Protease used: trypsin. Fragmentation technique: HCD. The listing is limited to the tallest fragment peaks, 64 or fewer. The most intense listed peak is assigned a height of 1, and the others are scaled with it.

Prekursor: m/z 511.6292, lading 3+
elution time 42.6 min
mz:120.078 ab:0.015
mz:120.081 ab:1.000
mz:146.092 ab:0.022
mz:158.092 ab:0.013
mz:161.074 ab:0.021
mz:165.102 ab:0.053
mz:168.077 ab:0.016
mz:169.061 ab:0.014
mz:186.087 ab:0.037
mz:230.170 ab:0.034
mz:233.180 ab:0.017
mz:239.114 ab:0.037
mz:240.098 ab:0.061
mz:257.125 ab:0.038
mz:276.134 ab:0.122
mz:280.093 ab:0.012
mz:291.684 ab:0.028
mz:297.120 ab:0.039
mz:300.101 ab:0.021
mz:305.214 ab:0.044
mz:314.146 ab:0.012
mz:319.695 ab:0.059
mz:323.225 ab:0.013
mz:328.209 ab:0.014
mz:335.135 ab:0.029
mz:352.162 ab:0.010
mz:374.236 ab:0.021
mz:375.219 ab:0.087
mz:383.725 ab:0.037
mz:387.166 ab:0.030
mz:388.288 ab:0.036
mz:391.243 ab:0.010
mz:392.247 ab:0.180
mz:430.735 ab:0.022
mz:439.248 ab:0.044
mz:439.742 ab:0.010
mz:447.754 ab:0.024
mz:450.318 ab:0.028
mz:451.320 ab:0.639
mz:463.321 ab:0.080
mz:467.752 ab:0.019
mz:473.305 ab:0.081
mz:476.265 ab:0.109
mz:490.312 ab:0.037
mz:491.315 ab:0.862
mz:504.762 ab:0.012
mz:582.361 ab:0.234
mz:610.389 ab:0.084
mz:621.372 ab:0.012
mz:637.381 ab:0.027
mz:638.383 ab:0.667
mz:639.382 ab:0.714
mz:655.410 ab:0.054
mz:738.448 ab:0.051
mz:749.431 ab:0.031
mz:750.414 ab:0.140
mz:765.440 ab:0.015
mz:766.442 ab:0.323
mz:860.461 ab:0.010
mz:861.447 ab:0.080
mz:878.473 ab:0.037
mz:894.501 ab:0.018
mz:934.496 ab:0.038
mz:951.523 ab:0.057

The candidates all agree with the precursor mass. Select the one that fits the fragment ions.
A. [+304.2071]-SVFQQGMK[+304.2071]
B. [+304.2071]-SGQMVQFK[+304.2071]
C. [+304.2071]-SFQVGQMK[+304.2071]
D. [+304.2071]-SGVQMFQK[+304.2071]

Best fit: A

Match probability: 99%
Ions assigned:
451.320: y1
582.361: y2
291.684: y2^2
639.382: y3
392.247: b1
491.315: b2
638.383: b3
766.442: b4
894.501: b5
951.523: b6
621.372: y3-H2O
749.431: y4-H2O
750.414: y4-NH3
878.473: y5-NH3
439.742: y5-NH3^2
473.305: b2-H2O
934.496: b6-NH3
463.321: a2
610.389: a3
738.448: a4
158.092: int QG-CO
186.087: int QG
257.125: int QQ
276.134: int FQ
314.146: int QQG
120.081: imm(F)
305.214: tag ion